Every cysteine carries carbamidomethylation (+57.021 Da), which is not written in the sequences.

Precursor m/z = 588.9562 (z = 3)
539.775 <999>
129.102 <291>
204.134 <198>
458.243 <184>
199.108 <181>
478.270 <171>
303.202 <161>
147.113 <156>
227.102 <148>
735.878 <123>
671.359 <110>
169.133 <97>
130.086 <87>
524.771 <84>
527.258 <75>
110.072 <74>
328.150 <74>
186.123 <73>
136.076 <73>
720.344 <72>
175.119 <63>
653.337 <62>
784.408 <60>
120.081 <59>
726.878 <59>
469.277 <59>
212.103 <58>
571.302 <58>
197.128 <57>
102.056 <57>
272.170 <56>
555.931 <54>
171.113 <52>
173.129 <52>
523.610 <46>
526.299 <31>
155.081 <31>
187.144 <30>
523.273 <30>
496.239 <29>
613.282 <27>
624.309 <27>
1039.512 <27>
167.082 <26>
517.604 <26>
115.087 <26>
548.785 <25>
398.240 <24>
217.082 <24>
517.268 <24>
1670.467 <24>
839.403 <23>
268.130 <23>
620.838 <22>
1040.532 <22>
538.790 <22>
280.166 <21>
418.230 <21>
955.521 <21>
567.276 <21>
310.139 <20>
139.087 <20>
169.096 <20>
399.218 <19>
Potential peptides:
* VPETVADARQS[Phospho]IDVGK: confident
Modified residues: phosphorylation on S11 | Calculated mass: 1763.8455 Da | Precursor error: +0.7 ppm | Bonds covered: 8 of 15 | Source protein: Adrenodoxin, mitochondrial (FDX1, P10109) | Species: Homo sapiens | Measured neutral mass: 1763.847 Da
Peak annotations: imm(E) 102.056 | y1-H2O 129.102 | y1-NH3 130.086 | y1 147.113 | a2 169.133 | y2-H2O 186.123 | b2 197.128 | y2 204.134 | y3 303.202 | int. PET-H2O 310.139 | int. PET 328.150 | y4 418.230 | y9-H3PO4²⁺ 478.270 | y9²⁺ 527.258 | y15³⁺ 555.931 | y11-H3PO4²⁺ 571.302 | int. PETVAD 613.282 | y12-H3PO4²⁺ 620.838 | y13-H3PO4²⁺ 671.359 | y13²⁺ 720.344 | y14-H3PO4²⁺ 735.878 | y15-H3PO4²⁺ 784.408

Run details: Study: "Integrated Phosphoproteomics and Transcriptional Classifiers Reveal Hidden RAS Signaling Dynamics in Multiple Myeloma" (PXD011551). The origin of the sample is Homo sapiens. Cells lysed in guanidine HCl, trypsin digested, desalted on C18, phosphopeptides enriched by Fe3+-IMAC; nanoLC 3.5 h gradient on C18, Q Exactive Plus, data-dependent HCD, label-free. Conditions of this sample: health: multiple myeloma; strain: AMO-1; extract: phosphopeptide enrichment (Fe3+-IMAC). Digestion was done with trypsin. The fragmentation method was HCD, and the measurements were made on Q Exactive Plus.